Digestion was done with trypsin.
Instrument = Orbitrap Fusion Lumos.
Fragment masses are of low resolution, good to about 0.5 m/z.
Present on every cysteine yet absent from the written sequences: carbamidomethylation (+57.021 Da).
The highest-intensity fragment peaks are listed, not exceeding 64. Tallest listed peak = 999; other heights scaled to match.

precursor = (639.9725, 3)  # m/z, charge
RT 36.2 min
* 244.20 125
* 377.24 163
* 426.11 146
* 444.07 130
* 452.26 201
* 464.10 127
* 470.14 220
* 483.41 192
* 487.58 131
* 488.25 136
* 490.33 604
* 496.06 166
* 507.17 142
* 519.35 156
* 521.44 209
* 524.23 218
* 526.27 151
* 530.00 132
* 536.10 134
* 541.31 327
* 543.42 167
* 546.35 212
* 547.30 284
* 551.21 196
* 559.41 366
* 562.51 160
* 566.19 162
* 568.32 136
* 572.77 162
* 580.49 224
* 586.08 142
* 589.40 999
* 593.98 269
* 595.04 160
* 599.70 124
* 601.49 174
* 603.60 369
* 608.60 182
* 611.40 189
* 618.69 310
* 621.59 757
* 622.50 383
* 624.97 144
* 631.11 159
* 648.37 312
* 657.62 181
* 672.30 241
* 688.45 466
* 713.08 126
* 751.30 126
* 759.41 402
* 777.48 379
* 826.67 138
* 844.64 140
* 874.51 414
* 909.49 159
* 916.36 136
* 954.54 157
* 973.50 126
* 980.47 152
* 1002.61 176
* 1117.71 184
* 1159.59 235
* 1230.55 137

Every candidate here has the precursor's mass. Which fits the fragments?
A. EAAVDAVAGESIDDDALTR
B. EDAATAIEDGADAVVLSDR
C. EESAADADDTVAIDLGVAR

It is B, EDAATAIEDGADAVVLSDR. b and y ion matches: 0 for A, 15 for B and 4 for C.

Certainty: 99%
Matched peaks: 377.24 y3; 490.33 y4; 589.40 y5; 688.45 y6; 759.41 y7; 874.51 y8; 1002.61 y10; 1117.71 y11; 559.41 y11²⁺; 488.25 b5; 672.30 b7; 916.36 b9; 973.50 b10; 487.58 b10²⁺; 1159.59 b12; 580.49 b12²⁺; 1230.55 b13; 541.31 b6-H2O